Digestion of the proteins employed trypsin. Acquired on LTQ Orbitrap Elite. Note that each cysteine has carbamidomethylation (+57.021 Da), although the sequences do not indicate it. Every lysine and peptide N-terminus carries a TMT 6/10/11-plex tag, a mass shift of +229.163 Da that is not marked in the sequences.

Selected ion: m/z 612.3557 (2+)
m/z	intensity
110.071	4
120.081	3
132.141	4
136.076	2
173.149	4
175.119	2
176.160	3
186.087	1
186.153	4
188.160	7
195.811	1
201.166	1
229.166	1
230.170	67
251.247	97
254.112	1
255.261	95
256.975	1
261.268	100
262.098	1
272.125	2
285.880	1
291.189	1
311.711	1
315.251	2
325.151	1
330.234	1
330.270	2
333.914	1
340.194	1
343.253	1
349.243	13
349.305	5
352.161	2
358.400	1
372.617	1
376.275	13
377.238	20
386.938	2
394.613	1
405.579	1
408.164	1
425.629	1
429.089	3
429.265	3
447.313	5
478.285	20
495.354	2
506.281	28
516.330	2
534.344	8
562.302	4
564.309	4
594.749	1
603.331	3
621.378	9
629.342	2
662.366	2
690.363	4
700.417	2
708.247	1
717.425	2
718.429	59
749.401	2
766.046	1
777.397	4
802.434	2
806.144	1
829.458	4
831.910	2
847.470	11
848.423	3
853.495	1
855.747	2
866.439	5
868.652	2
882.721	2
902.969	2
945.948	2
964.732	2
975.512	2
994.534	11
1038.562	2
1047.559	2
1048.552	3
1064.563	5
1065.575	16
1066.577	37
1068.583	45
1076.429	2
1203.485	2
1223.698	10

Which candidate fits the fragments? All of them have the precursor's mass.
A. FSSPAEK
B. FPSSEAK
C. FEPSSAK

Option C. b and y ions matched in the spectrum: 4 for A, 6 for B and 11 for C.

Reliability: 99%
Marked peaks: {"intact tag": 230.170, "y5": 718.429, "b2": 506.281, "b1": 377.238, "a2": 478.285, "a1": 349.243, "y1": 376.275, "y6": 847.470, "precursor": 1223.698, "y4": 621.378, "y3": 534.344, "y2": 447.313, "b5": 777.397, "y6-H2O": 829.458, "b4": 690.363, "b3": 603.331, "imm. F": 120.081, "a4": 662.366, "y3-H2O": 516.330, "a5": 749.401, "y5-H2O": 700.417, "internal PSS": 272.125, "internal PSS-H2O": 254.112}